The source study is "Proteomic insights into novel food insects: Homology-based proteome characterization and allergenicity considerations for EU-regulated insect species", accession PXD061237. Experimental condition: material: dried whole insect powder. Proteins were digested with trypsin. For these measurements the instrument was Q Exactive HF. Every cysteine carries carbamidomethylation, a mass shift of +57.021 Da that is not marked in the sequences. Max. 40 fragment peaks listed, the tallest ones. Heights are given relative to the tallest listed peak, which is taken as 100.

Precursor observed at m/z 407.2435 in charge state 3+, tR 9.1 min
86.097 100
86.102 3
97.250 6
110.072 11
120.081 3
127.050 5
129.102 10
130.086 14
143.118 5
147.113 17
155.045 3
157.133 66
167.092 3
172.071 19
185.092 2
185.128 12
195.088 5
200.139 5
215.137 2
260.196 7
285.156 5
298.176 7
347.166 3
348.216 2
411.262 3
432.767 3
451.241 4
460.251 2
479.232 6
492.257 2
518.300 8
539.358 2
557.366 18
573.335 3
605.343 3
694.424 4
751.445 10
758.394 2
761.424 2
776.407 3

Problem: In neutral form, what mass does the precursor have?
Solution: With 1.00728 as the proton mass, (m/z − 1.00728) × 3 = 1218.709 Da.

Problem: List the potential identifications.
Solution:
* ALGNIGHPSILK (prob. 0.99)

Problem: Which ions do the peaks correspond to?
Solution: {"147.113": "y1", "260.196": "y2", "557.366": "y5", "694.424": "y6", "751.445": "y7", "432.767": "y8^2", "518.300": "y10^2", "185.128": "b2", "129.102": "y1-18", "130.086": "y1-17", "539.358": "y5-18", "157.133": "a2", "167.092": "internal GH-28", "172.071": "internal GN", "185.092": "internal PS", "195.088": "internal GH", "285.156": "internal LGN", "298.176": "internal PSI", "411.262": "internal PSIL", "86.097": "imm L/I", "110.072": "imm H"}

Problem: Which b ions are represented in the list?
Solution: b2.

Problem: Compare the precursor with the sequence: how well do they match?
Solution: The calculated m/z comes out at 407.2434, for an error of +0.2 ppm.

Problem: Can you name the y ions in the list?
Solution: y1, y2, y5, y6, y7, y8 and y10.

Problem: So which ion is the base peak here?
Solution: m/z 86.097: imm L/I, the immonium ion of leucine or isoleucine.